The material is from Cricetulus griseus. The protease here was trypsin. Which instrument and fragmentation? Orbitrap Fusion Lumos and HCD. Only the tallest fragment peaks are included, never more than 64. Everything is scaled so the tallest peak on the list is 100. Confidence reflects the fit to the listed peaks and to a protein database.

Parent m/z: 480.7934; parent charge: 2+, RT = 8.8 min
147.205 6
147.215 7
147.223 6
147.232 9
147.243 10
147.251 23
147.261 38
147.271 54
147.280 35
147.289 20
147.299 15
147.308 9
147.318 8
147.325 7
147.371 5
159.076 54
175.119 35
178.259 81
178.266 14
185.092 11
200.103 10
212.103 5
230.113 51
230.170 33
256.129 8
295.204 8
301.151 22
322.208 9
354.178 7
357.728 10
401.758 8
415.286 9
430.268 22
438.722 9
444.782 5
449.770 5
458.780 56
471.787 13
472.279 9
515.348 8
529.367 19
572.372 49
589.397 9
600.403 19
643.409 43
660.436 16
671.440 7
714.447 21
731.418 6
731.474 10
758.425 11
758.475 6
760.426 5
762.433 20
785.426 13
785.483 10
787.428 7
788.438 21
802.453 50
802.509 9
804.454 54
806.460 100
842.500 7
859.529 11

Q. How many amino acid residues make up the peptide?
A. The peptide is 8 residues long.

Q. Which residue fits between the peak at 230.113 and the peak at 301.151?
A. The residue mass of alanine (A) is 71.037, which matches the gap of 71.038.

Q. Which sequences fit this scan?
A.
#1 TGAAAGK[+229.1629]R | confident

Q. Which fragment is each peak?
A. {"159.076": "b2", "175.119": "y1", "200.103": "internal GAA", "212.103": "b3-H2O", "230.113": "b3", "230.170": "tag ion", "301.151": "b4", "322.208": "y4-NH3(2+)", "354.178": "b5-H2O", "357.728": "y5-NH3(2+)", "401.758": "y6(2+)", "430.268": "y7(2+)", "471.787": "prec-H2O(2+)", "472.279": "prec-NH3(2+)", "515.348": "y2-NH3", "572.372": "y3-NH3", "589.397": "y3", "643.409": "y4-NH3", "660.436": "y4", "714.447": "y5-NH3", "731.474": "y5", "785.483": "y6-NH3", "802.509": "y6", "842.500": "y7-NH3", "859.529": "y7"}

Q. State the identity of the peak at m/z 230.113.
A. For m/z 230.113, the assignment is b3: the first 3 residues (TGA), charge 1+.

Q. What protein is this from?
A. Histone H1.3 (LOC100774468, A0A9J7JEG9), residues 27 to 34; the same sequence is also encoded elsewhere (other genes: 2).